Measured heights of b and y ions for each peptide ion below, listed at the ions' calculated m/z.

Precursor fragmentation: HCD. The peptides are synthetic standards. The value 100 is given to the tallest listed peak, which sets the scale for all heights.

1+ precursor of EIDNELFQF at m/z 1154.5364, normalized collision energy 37
166.086[25] (y1)
243.134[66] (b2)
358.161[24] (b3)
472.204[100] (b4)
601.246[95] (b5)

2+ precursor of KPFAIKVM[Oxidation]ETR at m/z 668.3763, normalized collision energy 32
175.119[38] (y1)
226.155[28] (b2)
276.167[54] (y2)
373.223[12] (b3)
405.209[3] (y3)
444.261[16] (b4)
482.268[6] (y8++)
552.245[11] (y4)
555.802[13] (y9++)
557.345[22] (b5)
604.329[100] (y10++)
651.313[34] (y5)
685.440[9] (b6)
779.408[34] (y6)
892.492[19] (y7)
963.529[29] (y8)
1060.586[7] (b9)
1110.598[27] (y9)
1207.650[18] (y10)

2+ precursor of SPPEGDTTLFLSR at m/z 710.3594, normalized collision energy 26
175.119[1] (y1)
185.092[35] (b2)
262.151[3] (y2)
282.145[4] (b3)
375.235[1] (y3)
411.187[5] (b4)
468.209[2] (b5)
522.303[4] (y4)
583.236[3] (b6)
618.317[48] (y11++)
635.388[2] (y5)
666.843[70] (y12++)
736.435[4] (y6)
785.331[1] (b8)
837.483[6] (y7)
898.415[2] (b9)
952.510[4] (y8)
1009.531[18] (y9)
1045.484[1] (b10)
1138.574[11] (y10)
1235.627[100] (y11)

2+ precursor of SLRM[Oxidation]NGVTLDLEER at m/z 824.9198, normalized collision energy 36
175.119[76] (y1)
201.123[18] (b2)
304.162[68] (y2)
357.224[10] (b3)
433.204[4] (y3)
546.288[100] (y4)
661.315[11] (y5)
774.393[12] (b7)
774.399[12] (y6)
875.440[28] (b8)
875.447[28] (y7)
1031.537[17] (y9)
1103.551[14] (b10)
1145.580[19] (y10)

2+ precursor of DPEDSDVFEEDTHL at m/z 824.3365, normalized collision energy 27
213.087[31] (b2)
269.161[29] (y2)
342.130[51] (b3)
370.208[22] (y3)
457.157[40] (b4)
485.235[17] (y4)
544.189[26] (b5)
596.262[6] (y10++)
614.278[23] (y5)
659.216[36] (b6)
743.321[37] (y6)
758.284[33] (b7)
758.789[5] (b13++)
766.823[27] (y13++)
890.389[100] (y7)
905.352[12] (b8)
989.457[32] (y8)
1034.395[8] (b9)
1104.484[32] (y9)
1191.516[44] (y10)
1306.543[65] (y11)
1435.586[23] (y12)

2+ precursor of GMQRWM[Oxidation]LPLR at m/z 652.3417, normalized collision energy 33
175.119[100] (y1)
189.069[7] (b2)
288.203[6] (y2)
317.128[7] (b3)
385.256[33] (y3)
473.229[19] (b4)
498.340[13] (y4)
806.344[13] (b6)
831.455[21] (y6)
919.428[24] (b7)
1129.565[16] (b9)

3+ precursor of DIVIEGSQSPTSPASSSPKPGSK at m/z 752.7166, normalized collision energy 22
229.118[42] (b2)
328.187[74] (b3)
388.219[4] (y4)
437.735[1] (y9++)
441.271[31] (b4)
521.780[3] (y11++)
565.296[2] (y12++)
570.313[19] (b5)
613.367[2] (y6)
627.335[7] (b6)
664.346[32] (y14++)
700.399[1] (y7)
707.862[51] (y15++)
714.367[22] (b7)
771.892[17] (y16++)
787.431[1] (y8)
815.408[21] (y17++)
842.425[11] (b8)
843.918[100] (y18++)
874.463[1] (y9)
908.440[83] (y19++)
929.457[5] (b9)
964.982[55] (y20++)
1014.516[17] (y21++)
1042.553[3] (y11)
1327.685[2] (y14)

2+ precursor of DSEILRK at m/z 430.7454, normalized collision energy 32
147.113[23] (y1)
203.066[29] (b2)
265.195[8] (y4++)
303.214[19] (y2)
329.716[8] (y5++)
332.109[17] (b3)
373.232[34] (y6++)
416.298[73] (y3)
445.193[1] (b4)
529.382[100] (y4)
658.425[73] (y5)
714.378[4] (b6)
745.457[8] (y6)

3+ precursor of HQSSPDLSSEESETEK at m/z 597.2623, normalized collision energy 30
147.113[6] (y1)
266.125[15] (b2)
269.124[1] (b5++)
276.155[5] (y2)
326.638[3] (b6++)
353.157[3] (b3)
377.203[11] (y3)
383.180[9] (b7++)
426.696[8] (b8++)
440.189[20] (b4)
469.701[3] (y8++)
470.212[1] (b9++)
506.246[6] (y4)
513.217[2] (y9++)
569.759[1] (y10++)
593.278[29] (y5)
652.269[100] (b6)
722.320[40] (y6)
765.353[31] (b7)
851.363[28] (y7)
852.385[16] (b8)
938.395[41] (y8)
939.417[16] (b9)
1025.427[30] (y9)
1068.459[1] (b10)
1138.511[2] (y10)
1253.538[1] (y11)